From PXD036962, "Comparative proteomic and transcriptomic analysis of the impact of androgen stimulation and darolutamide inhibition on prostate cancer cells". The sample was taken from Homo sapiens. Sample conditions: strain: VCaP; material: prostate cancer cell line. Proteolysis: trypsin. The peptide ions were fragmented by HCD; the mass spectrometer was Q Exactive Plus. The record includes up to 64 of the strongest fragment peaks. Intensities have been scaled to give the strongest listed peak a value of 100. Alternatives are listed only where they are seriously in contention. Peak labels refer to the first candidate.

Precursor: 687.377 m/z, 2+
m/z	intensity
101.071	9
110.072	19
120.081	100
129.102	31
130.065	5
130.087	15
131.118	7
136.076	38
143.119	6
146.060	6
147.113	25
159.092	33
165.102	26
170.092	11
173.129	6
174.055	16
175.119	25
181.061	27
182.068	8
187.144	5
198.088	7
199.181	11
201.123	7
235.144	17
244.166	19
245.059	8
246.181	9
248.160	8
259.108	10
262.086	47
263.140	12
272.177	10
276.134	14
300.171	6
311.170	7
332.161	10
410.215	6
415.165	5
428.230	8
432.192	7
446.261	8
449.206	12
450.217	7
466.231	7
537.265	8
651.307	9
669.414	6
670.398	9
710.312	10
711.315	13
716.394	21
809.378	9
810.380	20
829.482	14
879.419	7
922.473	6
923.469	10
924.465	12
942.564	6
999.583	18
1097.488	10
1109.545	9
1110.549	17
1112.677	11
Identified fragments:
| m/z | ion |
|---|---|
| 129.102 | y1-H2O |
| 130.087 | y1-NH3 |
| 147.113 | y1 |
| 198.088 | b2-CH4SO |
| 245.059 | b2-NH3 |
| 246.181 | y2 |
| 262.086 | b2 |
| 311.170 | b3-CH4SO |
| 415.165 | b4-NH3 |
| 432.192 | b4 |
| 446.261 | y4 |
| 716.394 | y7 |
| 829.482 | y8 |
| 942.564 | y9 |
| 999.583 | y10 |
| 1112.677 | y11 |
What it could be: {"NM[Oxidation]LGLLGNVAEVK": "confident"}
Monoisotopic mass: 1372.7384 Da
Share of listed intensity explained: 27%
Cleavages seen: 8 of 12
Protein's organism: Homo sapiens
Measured neutral mass: 1372.739 Da
Order not fixed by the main ion series: N1-M2, G7-V9, A10-E11